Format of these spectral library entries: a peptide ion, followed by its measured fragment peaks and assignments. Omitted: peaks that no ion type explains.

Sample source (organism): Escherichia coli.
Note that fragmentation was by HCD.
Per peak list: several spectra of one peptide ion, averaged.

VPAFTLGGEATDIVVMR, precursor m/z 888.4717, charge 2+
1. 120.080;14 [immonium F]
2. 141.102;9 [internal-PA-CO]
3. 169.097;35 [internal-PA]
4. 169.133;18 [a2]
5. 175.118;14 [y1]
6. 197.128;26 [b2]
7. 268.165;24 [b3]
8. 306.158;6 [y2]
9. 316.165;40 [internal-PAF]
10. 387.238;20 [a4]
11. 405.226;8 [y3]
12. 415.233;12 [b4]
13. 417.212;18 [internal-PAFT]
14. 498.273;9 [b5-H2O]
15. 504.296;7 [y4]
16. 516.282;7 [b5]
17. 530.299;9 [internal-PAFTL]
18. 617.378;30 [y5]
19. 732.403;8 [y6]
20. 833.452;10 [y7]
21. 838.938;5 [y16++]
22. 839.436;6 [y16++ M+1]
23. 904.490;22 [y8]
24. 1033.532;9 [y9]
25. 1090.552;28 [y10]
26. 1147.573;100 [y11]
27. 1260.657;44 [y12]
28. 1361.703;39 [y13]
29. 1508.779;12 [y14]
30. 1579.811;12 [y15]
Certainty: confident, 99%

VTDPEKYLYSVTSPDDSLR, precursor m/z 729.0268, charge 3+
1. 173.129;20 [a2]
2. 175.120;18 [y1]
3. 183.114;10 [b2-H2O]
4. 201.124;21 [b2]
5. 227.104;7 [internal-PE]
6. 288.205;6 [y2]
7. 298.141;12 [b3-H2O]
8. 316.152;7 [b3]
9. 351.676;37 [y6++]
10. 355.199;10 [internal-PEK]
11. 375.237;23 [y3]
12. 395.192;8 [y7++]
13. 490.264;25 [y4]
14. 605.292;15 [y5]
15. 631.349;7 [internal-PEKYL]
16. 702.345;93 [y6]
17. 789.377;59 [y7]
18. 794.412;8 [internal-PEKYLY]
19. 815.396;6 [b7-H2O]
20. 833.408;13 [b7]
21. 890.425;100 [y8]
22. 946.492;18 [b8]
23. 989.494;13 [y9]
24. 1076.526;22 [y10]
25. 1109.556;8 [b9]
26. 1178.577;14 [b10-H2O]
27. 1239.592;9 [y11]
Certainty: confident, 99%